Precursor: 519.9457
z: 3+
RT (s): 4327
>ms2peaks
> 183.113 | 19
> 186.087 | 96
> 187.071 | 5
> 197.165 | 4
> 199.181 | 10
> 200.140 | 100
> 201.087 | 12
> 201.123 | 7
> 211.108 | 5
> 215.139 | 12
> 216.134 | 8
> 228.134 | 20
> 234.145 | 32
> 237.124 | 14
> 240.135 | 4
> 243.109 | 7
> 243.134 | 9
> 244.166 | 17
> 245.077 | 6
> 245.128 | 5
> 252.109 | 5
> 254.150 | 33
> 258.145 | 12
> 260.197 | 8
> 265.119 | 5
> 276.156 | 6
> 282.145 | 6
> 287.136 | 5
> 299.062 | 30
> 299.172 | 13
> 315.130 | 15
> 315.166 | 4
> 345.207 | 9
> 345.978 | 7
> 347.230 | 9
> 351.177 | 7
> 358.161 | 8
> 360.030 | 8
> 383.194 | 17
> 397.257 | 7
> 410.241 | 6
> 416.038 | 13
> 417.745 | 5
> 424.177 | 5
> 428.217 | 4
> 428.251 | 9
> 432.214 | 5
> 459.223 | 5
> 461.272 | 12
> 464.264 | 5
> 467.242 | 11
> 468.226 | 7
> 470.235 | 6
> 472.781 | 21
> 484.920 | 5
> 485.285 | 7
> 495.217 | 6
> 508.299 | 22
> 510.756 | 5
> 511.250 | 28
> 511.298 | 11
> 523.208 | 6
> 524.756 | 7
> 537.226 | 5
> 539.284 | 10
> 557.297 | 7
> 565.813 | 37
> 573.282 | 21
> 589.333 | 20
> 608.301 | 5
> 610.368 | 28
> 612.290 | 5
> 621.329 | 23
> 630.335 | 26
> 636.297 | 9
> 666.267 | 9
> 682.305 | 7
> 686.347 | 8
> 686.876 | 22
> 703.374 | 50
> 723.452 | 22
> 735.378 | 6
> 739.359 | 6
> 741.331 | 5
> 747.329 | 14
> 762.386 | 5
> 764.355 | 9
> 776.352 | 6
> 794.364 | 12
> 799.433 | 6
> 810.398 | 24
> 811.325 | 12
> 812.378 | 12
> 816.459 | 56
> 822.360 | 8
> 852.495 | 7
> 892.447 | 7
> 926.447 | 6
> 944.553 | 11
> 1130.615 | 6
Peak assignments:
m/z 186.09: b2
m/z 216.13: y2-18
m/z 234.15: y2
m/z 243.11: internal NGA
m/z 258.15: y5-17^2
m/z 282.15: b3-17
m/z 299.17: b3
m/z 315.17: internal DAK
m/z 347.23: y3
m/z 358.16: internal LED
m/z 428.22: b4
m/z 428.25: internal DAKL
m/z 461.27: y4
m/z 464.26: y9-17^2
m/z 472.78: y9^2
m/z 508.30: y10^2
m/z 557.30: y11-17^2
m/z 565.81: y11^2
m/z 589.33: y6
m/z 621.33: y12-18^2
m/z 630.34: y12^2
m/z 686.35: y7-17
m/z 686.88: y13^2
m/z 703.37: y7
m/z 735.38: y14-17^2
m/z 799.43: y8-17
m/z 816.46: y8
m/z 944.55: y9
m/z 1130.62: y11
Candidates, best first:
1) ANLEDAKLNGANLSK | 99%
Calculated monoisotopic mass: 1556.8158 Da
Precursor error: -0.4 ppm
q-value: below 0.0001
Order not fixed by the main ion series: A1-N2, G10-A11, S14-K15

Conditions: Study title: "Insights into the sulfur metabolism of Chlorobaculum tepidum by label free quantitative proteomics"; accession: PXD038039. Sampled organism(s): Chlorobaculum tepidum TLS. Recorded for this sample: material: whole cell lysate; time: 40 hours post incubation. Proteolysis was carried out with trypsin. Method used for fragmentation: HCD.